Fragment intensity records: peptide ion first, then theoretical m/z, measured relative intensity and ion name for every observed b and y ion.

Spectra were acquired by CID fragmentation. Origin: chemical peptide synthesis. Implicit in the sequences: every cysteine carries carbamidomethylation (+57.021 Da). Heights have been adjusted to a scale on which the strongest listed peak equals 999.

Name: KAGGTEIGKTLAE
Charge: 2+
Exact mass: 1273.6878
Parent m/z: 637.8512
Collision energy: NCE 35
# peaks
200.139(30) = b2
219.098(140) = y2
257.161(20) = b3
314.182(30) = b4
332.182(50) = y3
415.230(130) = b5
421.740(60) = b9++
430.740(30) = y8++
433.229(110) = y4
472.264(190) = b10++
481.264(20) = y9++
509.774(40) = y10++
528.806(599) = b11++
544.273(340) = b6
561.324(90) = y5
564.325(999) = b12++
573.804(180) = y12++
618.346(440) = y6
657.357(909) = b7
714.378(270) = b8
731.430(460) = y7
842.473(759) = b9
860.472(130) = y8
943.521(170) = b10
961.520(60) = y9
1018.542(60) = y10
1056.605(170) = b11
1075.563(290) = y11
1127.642(40) = b12
1146.600(390) = y12

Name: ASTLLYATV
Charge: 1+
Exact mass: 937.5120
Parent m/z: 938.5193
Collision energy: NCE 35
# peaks
373.208(25) = b4
453.234(37) = y4
486.292(160) = b5
566.318(62) = y5
649.356(481) = b6
679.403(49) = y6
720.393(679) = b7
780.450(37) = y7
821.440(999) = b8

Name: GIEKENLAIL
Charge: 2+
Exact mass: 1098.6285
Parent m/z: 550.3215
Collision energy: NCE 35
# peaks
245.186(90) = y2
316.223(20) = y3
428.250(230) = b4
484.774(999) = b9++
521.811(10) = y9++
671.336(10) = b6
784.420(60) = b7
800.488(10) = y7
855.457(480) = b8
929.530(30) = y8
968.541(70) = b9

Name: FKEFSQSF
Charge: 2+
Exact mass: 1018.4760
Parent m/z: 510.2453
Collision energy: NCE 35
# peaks
166.086(568) = y1
253.118(760) = y2
276.171(465) = b2
276.644(114) = b4++
381.177(159) = y3
384.190(57) = b6++
405.213(329) = b3
427.706(818) = b7++
436.711(568) = y7++
468.209(738) = y4
552.282(999) = b4
615.277(125) = y5
639.314(250) = b5
744.320(522) = y6
767.372(795) = b6
854.404(942) = b7
872.415(102) = y7